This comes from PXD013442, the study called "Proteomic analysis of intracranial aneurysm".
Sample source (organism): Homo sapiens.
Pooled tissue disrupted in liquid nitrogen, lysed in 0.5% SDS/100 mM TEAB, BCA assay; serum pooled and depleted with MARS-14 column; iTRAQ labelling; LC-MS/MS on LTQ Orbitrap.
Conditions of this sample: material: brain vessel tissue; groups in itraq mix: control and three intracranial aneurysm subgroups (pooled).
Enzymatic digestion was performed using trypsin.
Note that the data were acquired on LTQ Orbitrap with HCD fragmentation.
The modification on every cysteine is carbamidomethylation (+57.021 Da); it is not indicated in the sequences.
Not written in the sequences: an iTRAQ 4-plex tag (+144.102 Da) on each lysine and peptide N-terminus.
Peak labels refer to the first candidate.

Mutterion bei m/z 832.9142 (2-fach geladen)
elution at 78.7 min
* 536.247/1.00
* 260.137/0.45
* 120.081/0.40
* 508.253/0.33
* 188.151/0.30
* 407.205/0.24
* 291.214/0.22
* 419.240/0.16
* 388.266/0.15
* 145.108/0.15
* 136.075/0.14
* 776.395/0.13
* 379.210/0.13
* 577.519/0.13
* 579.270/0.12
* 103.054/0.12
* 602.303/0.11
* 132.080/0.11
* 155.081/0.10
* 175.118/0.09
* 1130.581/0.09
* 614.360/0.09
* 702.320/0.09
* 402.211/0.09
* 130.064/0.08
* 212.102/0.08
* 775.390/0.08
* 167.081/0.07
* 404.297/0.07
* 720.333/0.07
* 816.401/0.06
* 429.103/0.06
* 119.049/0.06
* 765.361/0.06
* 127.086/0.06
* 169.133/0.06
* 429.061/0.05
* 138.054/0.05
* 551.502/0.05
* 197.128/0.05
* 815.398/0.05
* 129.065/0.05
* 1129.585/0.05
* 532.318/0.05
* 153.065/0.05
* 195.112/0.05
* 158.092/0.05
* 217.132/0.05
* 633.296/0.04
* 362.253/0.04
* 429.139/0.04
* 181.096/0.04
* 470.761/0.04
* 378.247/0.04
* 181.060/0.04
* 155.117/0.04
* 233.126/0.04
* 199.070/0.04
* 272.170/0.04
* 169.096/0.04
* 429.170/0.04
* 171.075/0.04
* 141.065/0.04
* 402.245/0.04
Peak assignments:
- 120.081: Imm-F
- 127.086: internal GP-CO
- 145.108: tag ion
- 155.081: internal GP
- 158.092: y1-NH3
- 169.133: internal PV-CO
- 175.118: y1
- 197.128: internal PV
- 260.137: b1
- 379.210: a2
- 402.211: y3-NH3
- 407.205: b2
- 419.240: y3
- 508.253: a3
- 536.247: b3
- 579.270: y4
- 633.296: b4
- 702.320: b5-H2O
- 720.333: b5
- 775.390: y6
- 815.398: b6-H2O
- 1129.585: y10
What it could be:
1. DFEPSLGPVCPFR, probability 0.99
Elemental formula: C73[13C]3H113N18[15N]O21S | Monoisotopic mass: 1663.8150 Da | Mass error: -0.7 ppm | Intensity explained: 55% | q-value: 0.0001 | Protein's organism: Homo sapiens | Neutral mass: 1663.814 Da